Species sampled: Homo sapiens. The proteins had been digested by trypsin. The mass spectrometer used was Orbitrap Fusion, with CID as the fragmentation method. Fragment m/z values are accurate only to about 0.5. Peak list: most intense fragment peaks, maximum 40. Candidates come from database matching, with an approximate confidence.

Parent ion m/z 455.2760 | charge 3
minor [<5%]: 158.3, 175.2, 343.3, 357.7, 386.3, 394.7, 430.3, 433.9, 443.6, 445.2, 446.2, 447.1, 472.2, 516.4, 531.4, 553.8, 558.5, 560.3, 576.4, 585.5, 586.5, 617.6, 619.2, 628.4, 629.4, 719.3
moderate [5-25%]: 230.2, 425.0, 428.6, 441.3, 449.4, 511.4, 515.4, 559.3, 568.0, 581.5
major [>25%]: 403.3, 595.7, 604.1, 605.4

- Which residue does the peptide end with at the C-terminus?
  R = arginine.

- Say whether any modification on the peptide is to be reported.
  Yes; a TMT 6/10/11-plex tag on the N-terminus, carbamidomethylation on C4 and a TMT 6/10/11-plex tag on K6.

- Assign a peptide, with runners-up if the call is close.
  {"(+229.16)-LSEC(+57.02)LK(+229.16)R": "very likely"}

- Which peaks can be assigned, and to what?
  y(1): 175.2
y(4)++: 403.3
y(6)++: 511.4
b(1): 343.3
b(2): 430.3
b(3): 559.3
b(4): 719.3
b(6)++: 595.7
y(2)-NH3: 515.4
y(3)-NH3: 628.4
b(6)-H2O++: 586.5
a(3): 531.4
precursor-H2O+++: 449.4
y(2)-NH3 isotope: 516.4
b(3) isotope: 560.3
y(3)-NH3 isotope: 629.4